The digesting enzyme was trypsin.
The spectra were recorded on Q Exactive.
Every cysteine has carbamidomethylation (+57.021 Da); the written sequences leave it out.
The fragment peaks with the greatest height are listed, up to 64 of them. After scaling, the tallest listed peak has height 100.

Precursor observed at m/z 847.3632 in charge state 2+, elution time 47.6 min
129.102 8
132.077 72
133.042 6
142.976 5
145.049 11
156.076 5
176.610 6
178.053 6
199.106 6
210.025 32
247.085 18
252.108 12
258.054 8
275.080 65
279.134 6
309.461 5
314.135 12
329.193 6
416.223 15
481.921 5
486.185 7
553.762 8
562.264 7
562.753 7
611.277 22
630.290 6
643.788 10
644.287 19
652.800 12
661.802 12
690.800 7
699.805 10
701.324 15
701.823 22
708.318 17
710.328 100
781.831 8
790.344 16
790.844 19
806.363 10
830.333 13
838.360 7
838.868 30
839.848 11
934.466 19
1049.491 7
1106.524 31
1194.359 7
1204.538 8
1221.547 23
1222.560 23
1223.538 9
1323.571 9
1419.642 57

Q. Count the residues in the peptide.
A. It has 15 residues.

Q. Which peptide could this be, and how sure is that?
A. NCPTN(deam)GDKNFESGPR
Match confidence: 99%

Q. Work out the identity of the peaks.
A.
710.33  y13^2+
275.08  b2
1419.64  y13
1106.52  y10
1222.56  y11 isotope
1221.55  y11
611.28  y11^2+
701.82  y13-NH3^2+
934.47  y8
790.84  y14^2+ isotope
247.09  a2
790.34  y14^2+
701.32  y13-H2O^2+
416.22  y4
652.80  y12-H2O^2+
661.80  y12^2+
314.14  int(PTN(deam))
781.83  y14-NH3^2+
553.76  y10^2+
258.05  b2-NH3
486.19  int(PTN(deam)GD)
838.36  p-H2O^2+
1049.49  y9
199.11  int(PT)
329.19  y3
133.04  immonium C(cam)

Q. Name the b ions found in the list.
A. b2.